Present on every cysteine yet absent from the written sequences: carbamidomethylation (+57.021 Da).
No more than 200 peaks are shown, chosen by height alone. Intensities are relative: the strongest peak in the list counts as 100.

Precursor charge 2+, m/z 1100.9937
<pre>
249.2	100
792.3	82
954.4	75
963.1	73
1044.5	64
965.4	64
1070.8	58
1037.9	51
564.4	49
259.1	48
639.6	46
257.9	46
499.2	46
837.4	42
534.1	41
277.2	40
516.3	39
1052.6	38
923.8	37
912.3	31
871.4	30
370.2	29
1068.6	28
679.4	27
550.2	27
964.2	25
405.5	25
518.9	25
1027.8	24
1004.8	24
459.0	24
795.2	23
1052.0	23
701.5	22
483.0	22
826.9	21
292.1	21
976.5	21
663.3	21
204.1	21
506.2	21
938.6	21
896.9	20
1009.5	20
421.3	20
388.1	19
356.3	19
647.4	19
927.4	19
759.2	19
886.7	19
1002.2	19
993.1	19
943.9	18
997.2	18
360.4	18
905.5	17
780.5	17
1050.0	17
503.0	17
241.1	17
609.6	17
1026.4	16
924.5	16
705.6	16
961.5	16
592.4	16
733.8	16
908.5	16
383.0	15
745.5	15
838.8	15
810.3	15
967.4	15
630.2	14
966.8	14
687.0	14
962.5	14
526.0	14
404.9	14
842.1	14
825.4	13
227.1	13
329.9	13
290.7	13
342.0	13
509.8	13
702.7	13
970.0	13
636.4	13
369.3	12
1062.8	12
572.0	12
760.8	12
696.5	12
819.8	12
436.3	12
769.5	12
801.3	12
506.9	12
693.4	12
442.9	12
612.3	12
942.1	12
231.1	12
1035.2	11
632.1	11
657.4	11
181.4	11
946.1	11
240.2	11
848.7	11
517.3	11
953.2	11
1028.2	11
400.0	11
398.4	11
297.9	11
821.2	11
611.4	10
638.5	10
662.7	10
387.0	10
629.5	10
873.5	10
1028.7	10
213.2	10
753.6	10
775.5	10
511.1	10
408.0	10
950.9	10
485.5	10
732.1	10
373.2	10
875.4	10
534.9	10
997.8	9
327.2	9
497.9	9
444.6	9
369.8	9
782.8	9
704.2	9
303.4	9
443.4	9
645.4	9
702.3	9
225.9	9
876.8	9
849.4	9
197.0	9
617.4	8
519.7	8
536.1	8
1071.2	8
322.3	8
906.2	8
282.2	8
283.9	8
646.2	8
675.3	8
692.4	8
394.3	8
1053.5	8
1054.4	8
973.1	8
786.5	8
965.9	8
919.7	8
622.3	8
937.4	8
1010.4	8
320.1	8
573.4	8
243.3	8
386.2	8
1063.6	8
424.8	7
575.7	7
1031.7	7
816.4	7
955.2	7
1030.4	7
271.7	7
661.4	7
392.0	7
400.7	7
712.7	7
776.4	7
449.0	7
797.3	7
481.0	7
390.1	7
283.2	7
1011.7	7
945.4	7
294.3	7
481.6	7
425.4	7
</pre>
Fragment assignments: 249.2 a2 | 259.1 b2-H2O | 277.2 b2 | 388.1 b3-NH3 | 516.3 b4-H2O | 534.1 b4 | 564.4 y4 | 663.3 b5 | 693.4 y5 | 780.5 y6 | 792.3 b6 | 837.4 y7 | 905.5 b7-H2O | 908.5 y8 | 963.1 y17++ | 965.4 y9 | 1044.5 y18++ | 1052.6 y10 | 1053.5 y10 isotope
Proposed peptides:
1. IYQEEEMPESGAGSEFNRK: 99%
Monoisotopic mass: 2199.9743 Da; Intensity explained: 23%; Bond coverage: 12 of 18; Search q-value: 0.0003; From protein: General transcription factor IIF subunit 1 (Gtf2f1, Q3THK3); Residues: 56-74; Organism: Mus musculus; Order not shown by the fragments: Q3-E4, M7-E9, F16-K19

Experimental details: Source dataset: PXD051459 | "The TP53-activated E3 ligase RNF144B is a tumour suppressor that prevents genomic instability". The sample originates from Mus musculus. The sample: material: oncogene-expressing (E1A, HRas G12V) mouse embryonic fibroblasts; genotype: Rnf144b knockdown (shRNA); medium: DMEM with 10% FBS. Protease: trypsin. Spectra were recorded on Orbitrap Eclipse using HCD fragmentation. Fragment tolerance: 0.5 m/z.